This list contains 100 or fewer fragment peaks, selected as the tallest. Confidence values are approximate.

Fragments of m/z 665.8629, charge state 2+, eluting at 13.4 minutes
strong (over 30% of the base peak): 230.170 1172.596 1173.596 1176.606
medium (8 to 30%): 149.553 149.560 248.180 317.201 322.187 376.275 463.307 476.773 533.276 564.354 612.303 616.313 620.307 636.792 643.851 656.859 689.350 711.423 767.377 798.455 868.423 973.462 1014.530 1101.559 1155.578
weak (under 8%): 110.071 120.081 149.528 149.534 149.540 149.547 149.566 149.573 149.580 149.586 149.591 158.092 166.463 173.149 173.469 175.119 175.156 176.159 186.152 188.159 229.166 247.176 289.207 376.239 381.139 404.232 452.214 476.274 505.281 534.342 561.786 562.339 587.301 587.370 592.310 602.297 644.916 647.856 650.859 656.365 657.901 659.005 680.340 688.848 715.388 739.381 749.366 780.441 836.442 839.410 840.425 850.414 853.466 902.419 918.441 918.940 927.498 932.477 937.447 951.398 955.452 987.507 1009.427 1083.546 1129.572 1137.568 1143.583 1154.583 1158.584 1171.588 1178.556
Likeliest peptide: [TMT6plex]-SSESFTSK[TMT6plex]
P(correct): 99%
Elemental formula: C52[13C]8H97N11[15N]2O20 | Explained intensity: 35% | Bond coverage: 7 of 7 | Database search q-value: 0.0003 | Source protein: Protein BTN (CTHT_0000920, G0RYX5) | Location: 1863-1870 | Species: Chaetomium thermophilum | Measured neutral mass: 1329.711 Da
Fragment annotation: intact tag 230.170 | parent-H2O(2+) 656.859 | y5 798.455 | b3 533.276 | y7 1014.530 | y3 564.354 | y1 376.275 | y2 463.307 | b5 767.377 | b6 868.423 | b1 317.201 | b4 620.307 | y4 711.423 | b2 404.232 | b7 955.452 | a3 505.281 | y6 927.498 | a1 289.207 | a5 739.381 | b7-H2O 937.447 | b5-H2O 749.366 | a4 592.310 | a6 840.425 | a2 376.239 | imm. F 120.081 | b4-H2O 602.297 | b6-H2O 850.414 | y5-H2O 780.441

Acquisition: Biological source: Thermochaetoides thermophila. The sample: strain: CGMCC 3.17990; material: mycelium; medium: CCM medium; time: 3 days growth; temperature: 30, 50 and 55 °C mixed in one TMT set; fraction: 18. Proteins were proteolysed with trypsin. The fragmentation method was HCD, and the measurements were made on Q Exactive Plus.